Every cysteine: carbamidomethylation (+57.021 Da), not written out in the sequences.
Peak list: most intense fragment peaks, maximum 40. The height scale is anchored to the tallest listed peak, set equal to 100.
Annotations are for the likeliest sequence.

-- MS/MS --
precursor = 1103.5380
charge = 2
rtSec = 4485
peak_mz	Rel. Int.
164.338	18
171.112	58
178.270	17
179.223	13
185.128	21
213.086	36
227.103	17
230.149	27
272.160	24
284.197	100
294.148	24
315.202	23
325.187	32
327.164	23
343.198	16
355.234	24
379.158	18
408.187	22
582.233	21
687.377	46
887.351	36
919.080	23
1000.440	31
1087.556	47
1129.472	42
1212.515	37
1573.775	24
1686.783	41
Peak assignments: {"294.148": "y2", "408.187": "y3", "171.112": "b2", "284.197": "b3", "355.234": "b4", "230.149": "y2-CH4SO", "1087.556": "y10-CH4SO"}
Shortlist:
#1 GILATPDYSHTGELETLNM[+15.9949]K [fairly confident, 90%]
Calculated mass: 2205.0623 Da
Precursor mass error: -0.4 ppm
Share of listed intensity explained: 35%
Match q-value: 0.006
Measured neutral mass: 2205.061 Da

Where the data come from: Proteins were cut into peptides with trypsin. Instrument | Orbitrap Fusion Lumos.